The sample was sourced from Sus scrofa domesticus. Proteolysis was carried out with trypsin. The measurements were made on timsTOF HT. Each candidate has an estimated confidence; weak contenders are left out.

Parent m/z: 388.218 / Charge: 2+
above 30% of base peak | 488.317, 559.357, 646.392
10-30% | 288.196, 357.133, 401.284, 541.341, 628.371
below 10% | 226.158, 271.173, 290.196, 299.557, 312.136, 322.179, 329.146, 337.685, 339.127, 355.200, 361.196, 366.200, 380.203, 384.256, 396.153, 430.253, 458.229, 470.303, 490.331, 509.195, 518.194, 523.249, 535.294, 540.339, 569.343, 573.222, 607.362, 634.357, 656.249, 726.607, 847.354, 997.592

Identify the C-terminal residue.
Arginine, R.

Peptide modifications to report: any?
Negative.

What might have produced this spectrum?
ESASLLR
Confidence in the match: very strong, 99%

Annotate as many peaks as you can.
mz,ion
271.17,y2-NH3
384.26,y3-NH3
401.28,y3
470.30,y4-H2O
488.32,y4
541.34,y5-H2O
559.36,y5
628.37,y6-H2O
646.39,y6

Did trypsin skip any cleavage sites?
None present.

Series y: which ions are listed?
y3, y4, y5 and y6.

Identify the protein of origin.
Complement C3 (C3, P01025), residues 1312 to 1318 (other genes whose proteins hold it: 3).